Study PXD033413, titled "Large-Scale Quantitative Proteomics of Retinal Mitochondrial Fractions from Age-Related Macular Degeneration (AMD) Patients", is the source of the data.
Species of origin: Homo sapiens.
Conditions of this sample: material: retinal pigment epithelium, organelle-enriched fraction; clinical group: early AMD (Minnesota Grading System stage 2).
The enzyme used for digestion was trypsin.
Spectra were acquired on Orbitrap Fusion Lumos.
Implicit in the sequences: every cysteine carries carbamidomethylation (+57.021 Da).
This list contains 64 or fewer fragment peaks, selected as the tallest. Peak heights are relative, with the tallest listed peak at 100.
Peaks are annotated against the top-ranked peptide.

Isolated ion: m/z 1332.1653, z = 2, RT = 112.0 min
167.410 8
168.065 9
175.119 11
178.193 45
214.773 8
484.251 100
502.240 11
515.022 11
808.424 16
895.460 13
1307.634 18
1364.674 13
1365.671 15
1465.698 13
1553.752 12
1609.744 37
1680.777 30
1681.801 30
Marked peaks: 175.119 y1, 484.251 y4, 808.424 y7, 895.460 y8, 1307.634 y11, 1364.674 y12, 1365.671 y12 13C, 1465.698 y13, 1609.744 y15, 1680.777 y16
Proposed sequence: VINATEELIAGSTGPWESPQVPPDR
Confidence: 0.90
Also possible: none close
Theoretical neutral mass: 2662.3239 Da
Share of listed intensity explained: 67%
Cleavages seen: 9 of 24
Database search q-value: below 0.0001
Protein: Rab effector MyRIP (MYRIP, Q8NFW9)
Protein positions: 652-676
Organism: Homo sapiens
Order not fixed by the main ion series: V1-I9, G11-S12, P15-E17, P19-V21, P22-D24